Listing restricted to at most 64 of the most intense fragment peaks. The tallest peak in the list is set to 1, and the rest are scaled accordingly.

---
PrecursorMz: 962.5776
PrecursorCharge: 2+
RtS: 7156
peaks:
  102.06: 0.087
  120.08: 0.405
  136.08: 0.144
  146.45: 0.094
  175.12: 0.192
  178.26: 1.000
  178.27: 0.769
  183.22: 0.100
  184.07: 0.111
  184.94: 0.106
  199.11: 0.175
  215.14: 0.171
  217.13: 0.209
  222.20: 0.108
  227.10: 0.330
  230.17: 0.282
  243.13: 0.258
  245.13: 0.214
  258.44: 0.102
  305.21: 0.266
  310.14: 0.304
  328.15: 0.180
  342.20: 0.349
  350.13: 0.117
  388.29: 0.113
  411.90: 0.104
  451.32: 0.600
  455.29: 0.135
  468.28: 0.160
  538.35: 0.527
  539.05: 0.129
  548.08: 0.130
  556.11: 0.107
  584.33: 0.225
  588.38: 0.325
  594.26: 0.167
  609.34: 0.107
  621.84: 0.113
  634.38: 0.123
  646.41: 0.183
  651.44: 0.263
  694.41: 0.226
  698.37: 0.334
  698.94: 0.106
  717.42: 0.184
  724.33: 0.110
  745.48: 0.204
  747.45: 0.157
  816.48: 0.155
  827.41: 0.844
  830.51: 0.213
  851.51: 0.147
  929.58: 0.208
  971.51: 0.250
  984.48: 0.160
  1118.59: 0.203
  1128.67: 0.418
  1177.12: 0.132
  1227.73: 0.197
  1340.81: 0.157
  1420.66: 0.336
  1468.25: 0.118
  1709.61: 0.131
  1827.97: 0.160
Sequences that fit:
1. EIVLELVAQVLEHK(tmtpro), probability 98%
Chemical formula: C82[13C]7H151N19[15N]2O25
Calculated mass: 1923.1366 Da
Matched intensity: 26%
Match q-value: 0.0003
Protein match: Calsequestrin-2 (Casq2, O09161)
Location: 74-87
Observed mass: 1923.141 Da
Annotation:
a1	102.06
a2	215.14
b2	243.13
cleaved tag	305.21
b3	342.20
y1	451.32
b4	455.29
b5	584.33
y2	588.38
y3	717.42
y4	830.51
y5	929.58
y7	1128.67
y8	1227.73
y9	1340.81

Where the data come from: This sample is of Mus musculus origin. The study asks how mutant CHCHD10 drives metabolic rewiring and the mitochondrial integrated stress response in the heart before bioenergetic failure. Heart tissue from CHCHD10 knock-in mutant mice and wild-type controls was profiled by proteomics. Conditions of this sample: material: heart. Cleaved with trypsin. These are HCD spectra acquired on Orbitrap Fusion Lumos.